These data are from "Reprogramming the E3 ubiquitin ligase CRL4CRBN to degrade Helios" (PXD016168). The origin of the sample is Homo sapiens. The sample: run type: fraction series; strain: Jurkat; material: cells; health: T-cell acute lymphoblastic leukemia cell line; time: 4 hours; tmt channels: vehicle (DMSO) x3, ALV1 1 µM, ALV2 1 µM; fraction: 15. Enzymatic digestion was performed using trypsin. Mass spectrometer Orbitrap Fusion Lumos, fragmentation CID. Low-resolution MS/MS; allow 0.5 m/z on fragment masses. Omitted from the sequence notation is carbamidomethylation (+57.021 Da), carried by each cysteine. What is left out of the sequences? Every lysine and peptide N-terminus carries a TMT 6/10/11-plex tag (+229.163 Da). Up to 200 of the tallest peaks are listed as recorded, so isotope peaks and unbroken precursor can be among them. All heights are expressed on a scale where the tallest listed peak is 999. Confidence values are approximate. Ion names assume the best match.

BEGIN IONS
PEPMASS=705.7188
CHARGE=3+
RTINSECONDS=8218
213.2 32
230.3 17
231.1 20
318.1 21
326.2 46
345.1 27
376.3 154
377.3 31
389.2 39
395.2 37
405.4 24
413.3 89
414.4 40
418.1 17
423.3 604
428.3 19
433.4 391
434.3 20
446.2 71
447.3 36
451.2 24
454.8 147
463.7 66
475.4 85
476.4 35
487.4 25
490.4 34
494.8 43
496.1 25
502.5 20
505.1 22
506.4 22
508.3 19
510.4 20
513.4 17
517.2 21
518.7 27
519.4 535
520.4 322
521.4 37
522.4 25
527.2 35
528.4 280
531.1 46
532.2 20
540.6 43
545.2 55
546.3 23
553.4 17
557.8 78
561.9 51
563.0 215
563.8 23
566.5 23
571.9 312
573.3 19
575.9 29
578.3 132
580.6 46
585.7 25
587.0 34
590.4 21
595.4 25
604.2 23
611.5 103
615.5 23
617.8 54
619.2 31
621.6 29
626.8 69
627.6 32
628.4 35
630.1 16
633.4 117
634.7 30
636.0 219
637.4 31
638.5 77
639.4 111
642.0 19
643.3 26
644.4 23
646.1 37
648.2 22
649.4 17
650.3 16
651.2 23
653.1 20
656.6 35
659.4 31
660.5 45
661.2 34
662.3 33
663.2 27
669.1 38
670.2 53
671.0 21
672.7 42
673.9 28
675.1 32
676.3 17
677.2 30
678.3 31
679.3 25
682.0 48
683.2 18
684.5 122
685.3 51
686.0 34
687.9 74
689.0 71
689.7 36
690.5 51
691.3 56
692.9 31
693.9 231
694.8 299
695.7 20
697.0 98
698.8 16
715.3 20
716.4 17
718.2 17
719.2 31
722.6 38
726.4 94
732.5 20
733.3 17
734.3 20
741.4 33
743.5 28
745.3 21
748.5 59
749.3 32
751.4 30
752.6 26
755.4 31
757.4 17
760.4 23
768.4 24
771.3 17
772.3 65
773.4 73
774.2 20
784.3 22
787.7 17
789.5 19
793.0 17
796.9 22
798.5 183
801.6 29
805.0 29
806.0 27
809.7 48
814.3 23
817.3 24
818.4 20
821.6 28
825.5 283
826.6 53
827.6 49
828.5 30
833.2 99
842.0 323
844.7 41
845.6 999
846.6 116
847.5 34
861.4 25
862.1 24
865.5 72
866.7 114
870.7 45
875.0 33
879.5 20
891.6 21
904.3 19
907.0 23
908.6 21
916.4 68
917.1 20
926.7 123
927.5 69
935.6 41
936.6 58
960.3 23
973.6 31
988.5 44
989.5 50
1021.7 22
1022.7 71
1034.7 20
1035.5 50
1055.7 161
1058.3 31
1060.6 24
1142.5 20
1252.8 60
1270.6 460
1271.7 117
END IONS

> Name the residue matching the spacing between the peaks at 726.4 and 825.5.
A gap of 99.1 fits valine (V), residue mass 99.1.

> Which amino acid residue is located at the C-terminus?
K, that is, lysine.

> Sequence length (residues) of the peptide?
Peptide length = 15 residues.

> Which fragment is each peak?
376.3: y1 | 433.4: y2 | 520.4: y3 | 633.4: y4 | 748.5: y5 | 845.6: y6 | 423.3: y6(2+) | 973.6: y7 | 1060.6: y8 | 726.4: b4 | 825.5: b5 | 413.3: b5(2+) | 926.7: b6 | 1055.7: b7 | 528.4: b7(2+) | 571.9: b8(2+) | 1270.6: b9 | 636.0: b9(2+) | 684.5: b10(2+) | 798.5: b12(2+) | 842.0: b13(2+) | 519.4: b7-H2O(2+) | 563.0: b8-H2O(2+) | 833.2: b13-H2O(2+) | 434.3: y2 M+1 | 521.4: y3 M+1 | 749.3: y5 M+1 | 846.6: y6 M+1 | 1271.7: b9 M+1

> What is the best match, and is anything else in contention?
  FSVYVTESQPDLSGK (confident)